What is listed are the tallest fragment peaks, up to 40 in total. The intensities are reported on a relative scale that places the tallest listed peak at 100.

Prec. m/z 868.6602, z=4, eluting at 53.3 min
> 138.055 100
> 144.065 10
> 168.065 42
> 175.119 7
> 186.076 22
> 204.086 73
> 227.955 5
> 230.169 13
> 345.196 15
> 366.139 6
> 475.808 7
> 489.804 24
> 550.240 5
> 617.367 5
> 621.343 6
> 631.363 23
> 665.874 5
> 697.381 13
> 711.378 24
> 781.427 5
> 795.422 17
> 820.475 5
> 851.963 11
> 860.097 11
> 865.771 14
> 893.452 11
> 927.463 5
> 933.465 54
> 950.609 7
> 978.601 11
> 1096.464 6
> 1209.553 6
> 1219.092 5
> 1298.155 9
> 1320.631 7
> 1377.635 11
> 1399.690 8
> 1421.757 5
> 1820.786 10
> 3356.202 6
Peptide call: [TMT6plex]-DIYK[TMT6plex]PGEC[Carbamidomethyl]PALSANASGC[Carbamidomethyl]AR, glycosylated (about 876 Da of glycan, composition uncertain) (90%)
Matched peaks: 138.055: ox HexNAc fragment, 144.065: ox HexNAc fragment, 168.065: ox HexNAc-2H2O, 175.119: y1, 186.076: ox HexNAc-H2O, 204.086: ox HexNAc, 230.169: tag ion, 345.196: b1, 366.139: ox HexHexNAc, 489.804: b4 2+, 550.240: y5, 621.343: b3, 631.363: b7 2+, 711.378: b8 2+, 795.422: b10 2+, 851.963: b11 2+, 865.771: Y0 3+, 933.465: Y1 3+, 950.609: a4, 978.601: b4, 1298.155: Y0 2+, 1399.690: Y1 2+, 1421.757: b8

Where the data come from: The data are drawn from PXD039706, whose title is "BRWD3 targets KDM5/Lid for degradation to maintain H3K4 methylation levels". Sample from Drosophila melanogaster. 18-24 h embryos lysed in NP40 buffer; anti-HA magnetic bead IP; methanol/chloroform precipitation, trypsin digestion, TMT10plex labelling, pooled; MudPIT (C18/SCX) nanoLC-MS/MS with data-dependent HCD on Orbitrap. Sample conditions: material: embryos; time: 18-24 h after egg laying; extract: anti-HA immunoprecipitation; mixed conditions: BRWD3-HA IP and Oregon-R control IP, 3 replicates each. Digestion protease: trypsin. Setup: Orbitrap Fusion, HCD.